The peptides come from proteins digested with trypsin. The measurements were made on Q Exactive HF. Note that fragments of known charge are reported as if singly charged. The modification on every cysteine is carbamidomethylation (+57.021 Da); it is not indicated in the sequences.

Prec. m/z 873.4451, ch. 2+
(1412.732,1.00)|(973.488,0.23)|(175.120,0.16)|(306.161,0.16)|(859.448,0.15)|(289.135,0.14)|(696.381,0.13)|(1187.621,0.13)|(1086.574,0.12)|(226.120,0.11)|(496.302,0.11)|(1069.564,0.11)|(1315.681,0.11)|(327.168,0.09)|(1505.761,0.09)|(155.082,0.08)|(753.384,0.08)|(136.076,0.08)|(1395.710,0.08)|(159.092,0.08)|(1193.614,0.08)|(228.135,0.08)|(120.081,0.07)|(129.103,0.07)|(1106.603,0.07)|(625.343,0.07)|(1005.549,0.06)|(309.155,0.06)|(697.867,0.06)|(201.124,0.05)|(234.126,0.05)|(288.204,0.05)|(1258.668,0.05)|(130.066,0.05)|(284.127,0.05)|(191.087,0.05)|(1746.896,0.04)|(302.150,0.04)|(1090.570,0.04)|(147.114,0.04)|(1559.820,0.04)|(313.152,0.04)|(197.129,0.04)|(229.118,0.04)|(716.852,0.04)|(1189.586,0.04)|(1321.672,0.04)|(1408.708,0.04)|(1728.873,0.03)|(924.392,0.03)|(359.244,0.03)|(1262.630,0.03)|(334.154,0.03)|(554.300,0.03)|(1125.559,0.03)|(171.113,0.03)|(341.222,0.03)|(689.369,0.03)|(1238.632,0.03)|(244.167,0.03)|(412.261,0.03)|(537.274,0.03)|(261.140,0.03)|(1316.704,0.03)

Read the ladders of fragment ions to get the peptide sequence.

Neutral mass 1744.876 Da (precursor m/z 873.4451, 2+).

y series (read from the C-terminus; start 19.018, water plus a proton):
y1 175.120: +156.102 = R
y2 288.204: +113.084 = L/I
y3 359.244: +71.040 = A
y4 496.302: +137.058 = H
y5 625.343: +129.041 = E
y6 696.381: +71.038 = A
y7 859.448: +163.067 = Y
y8 973.488: +114.040 = N
y9 1086.574: +113.086 = L/I
y10 1187.621: +101.047 = T
y11 1258.668: +71.047 = A
y12 1315.681: +57.013 = G
y13 1412.732: +97.051 = P
From: last y ion; to: whole peptide (MH+); difference: 333.15 = a gap that fits F + W (order open)

From these steps alone: [gap 333.15]PGATLNYAEHALR. L = Leu or Ile.

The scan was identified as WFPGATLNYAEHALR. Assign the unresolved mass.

WF weighs 333.148, for the gap of 333.15.
Total: 1744.869 Da calculated, 1744.876 Da from the precursor.

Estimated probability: 99%
Matched peaks: y1 = 175.120 | y2 = 288.204 | y3 = 359.244 | y4 = 496.302 | y5 = 625.343 | y6 = 696.381 | y7 = 859.448 | y8 = 973.488 | y9 = 1086.574 | y10 = 1187.621 | y11 = 1258.668 | y12 = 1315.681 | y13 = 1412.732 | b2 = 334.154 | y13-NH3 = 1395.710 | y13-H2O++ = 697.867 | a2 = 306.161 | internal PG = 155.082 | internal PGA = 226.120 | internal LN = 228.135 | internal FPG = 302.150 | internal PGAT = 327.168 | F immonium = 120.081 | Y immonium = 136.076 | W immonium = 159.092